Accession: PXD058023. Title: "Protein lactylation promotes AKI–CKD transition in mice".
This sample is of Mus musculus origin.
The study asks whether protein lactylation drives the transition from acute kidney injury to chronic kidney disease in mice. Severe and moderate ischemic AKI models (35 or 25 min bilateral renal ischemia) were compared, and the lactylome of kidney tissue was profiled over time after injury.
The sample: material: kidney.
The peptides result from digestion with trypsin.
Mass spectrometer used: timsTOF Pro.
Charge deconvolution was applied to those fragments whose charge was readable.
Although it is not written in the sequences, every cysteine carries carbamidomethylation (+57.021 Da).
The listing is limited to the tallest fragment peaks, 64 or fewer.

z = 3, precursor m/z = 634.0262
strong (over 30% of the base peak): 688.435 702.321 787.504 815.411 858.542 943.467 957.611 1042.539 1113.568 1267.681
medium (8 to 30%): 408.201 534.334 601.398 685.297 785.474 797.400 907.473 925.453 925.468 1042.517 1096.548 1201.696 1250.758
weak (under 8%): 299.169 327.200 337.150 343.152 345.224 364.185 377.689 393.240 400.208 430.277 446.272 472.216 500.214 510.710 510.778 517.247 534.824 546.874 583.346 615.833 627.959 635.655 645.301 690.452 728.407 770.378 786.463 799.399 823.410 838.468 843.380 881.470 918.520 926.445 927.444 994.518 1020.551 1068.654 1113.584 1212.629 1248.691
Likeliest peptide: QPQYQGLQVAVSK(+86.04)VLR (0.90)
Modifications: hydroxyisobutyrylation on K13; Elemental formula: C85H142N24O25; Calculated monoisotopic mass: 1899.0578 Da; Mass error: -0.5 ppm; Cleavages seen: 9 of 15; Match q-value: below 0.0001; From protein: Protein amnionless (Amn, Q99JB7); Order not shown by the fragments: Q1-Y4, K13-R16
Annotation: 601.398 y4, 688.435 y5, 787.504 y6, 858.542 y7, 957.611 y8, 517.247 b4, 645.301 b5, 702.321 b6, 815.411 b7, 943.467 b8, 1042.539 b9, 1113.568 b10, 1212.629 b11, 1068.654 y9-17, 534.334 y9-18^2+, 534.824 y9-17^2+, 337.150 b3-17, 500.214 b4-17, 685.297 b6-17, 797.400 b7-18, 925.453 b8-18, 926.445 b8-17, 1096.548 b10-17, 299.169 QGL internal